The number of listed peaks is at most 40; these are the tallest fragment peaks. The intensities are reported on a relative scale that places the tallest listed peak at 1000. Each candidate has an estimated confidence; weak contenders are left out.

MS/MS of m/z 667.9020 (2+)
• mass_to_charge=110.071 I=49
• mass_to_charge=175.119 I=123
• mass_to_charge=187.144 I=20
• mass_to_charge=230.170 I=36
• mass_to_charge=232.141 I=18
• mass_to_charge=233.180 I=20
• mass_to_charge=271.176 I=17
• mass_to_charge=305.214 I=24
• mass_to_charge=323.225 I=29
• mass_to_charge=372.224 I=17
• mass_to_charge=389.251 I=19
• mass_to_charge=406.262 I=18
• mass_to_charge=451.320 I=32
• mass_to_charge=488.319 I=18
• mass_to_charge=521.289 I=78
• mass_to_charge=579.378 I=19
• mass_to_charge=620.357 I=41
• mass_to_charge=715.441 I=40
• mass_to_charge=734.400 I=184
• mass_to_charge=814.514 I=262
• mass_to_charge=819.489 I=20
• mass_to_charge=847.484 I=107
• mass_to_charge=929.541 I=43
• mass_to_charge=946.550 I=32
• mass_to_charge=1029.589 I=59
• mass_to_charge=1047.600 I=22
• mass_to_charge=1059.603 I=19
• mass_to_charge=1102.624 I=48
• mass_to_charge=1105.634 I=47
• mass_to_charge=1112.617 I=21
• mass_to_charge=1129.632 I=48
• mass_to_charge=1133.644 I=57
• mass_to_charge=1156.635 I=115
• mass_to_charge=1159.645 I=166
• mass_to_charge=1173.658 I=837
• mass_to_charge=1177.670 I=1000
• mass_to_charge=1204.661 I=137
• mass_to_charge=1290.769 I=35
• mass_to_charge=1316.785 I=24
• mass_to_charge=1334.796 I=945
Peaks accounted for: 175.119: y1, 389.251: y3, 488.319: y4, 715.441: y6, 814.514: y7, 929.541: y8, 406.262: b1, 521.289: b2, 620.357: b3, 734.400: b4, 847.484: b5, 946.550: b6, 1047.600: b7, 271.176: y2-NH3, 372.224: y3-NH3, 1029.589: b7-H2O, 819.489: a5, 1334.796: p, 305.214: tag ion
ID: (tmtpro)-TDVNIVTIR, 0.99
Elemental formula: C52[13C]7H104N14[15N]2O18
Calculated monoisotopic mass: 1333.7890 Da
Error: +0.3 ppm
Intensity explained: 43%
Cleavages seen: 8 of 8
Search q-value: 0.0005
From protein: Isocitrate dehydrogenase [NAD] subunit alpha, mitochondrial (Idh3a, Q99NA5)
Position in protein: 138-146
Measured neutral mass: 1333.789 Da
Order not shown by the fragments: none

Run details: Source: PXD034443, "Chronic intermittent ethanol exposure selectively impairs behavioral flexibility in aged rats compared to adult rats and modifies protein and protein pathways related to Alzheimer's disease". The sample analysed here came from Rattus norvegicus. Recorded for this sample: material: hippocampus; time: aged (70 weeks old at start); tmt mix: ethanol gavage and water gavage rats; fraction: 1. The proteins had been digested by trypsin. What were the spectra measured on? Q Exactive HF.